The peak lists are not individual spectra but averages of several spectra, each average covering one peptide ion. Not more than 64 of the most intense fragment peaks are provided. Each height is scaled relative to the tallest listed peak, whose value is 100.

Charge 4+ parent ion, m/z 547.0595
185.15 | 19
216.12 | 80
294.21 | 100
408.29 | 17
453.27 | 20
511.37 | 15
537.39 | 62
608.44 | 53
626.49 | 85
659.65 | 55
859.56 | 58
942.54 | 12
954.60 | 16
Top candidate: KLVNVAVSGAAGM[+15.9949]ISNHLLFK, 60%
Assigned peaks:
  294.21 y2
  453.27 y13-H2O³⁺ or y13-NH3³⁺
  537.39 b5-NH3
  659.65 y12²⁺
  954.60 y8-NH3

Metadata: Source species: Zea mays. Note that fragmentation was by HCD. Fragment m/z values are accurate only to about 0.5.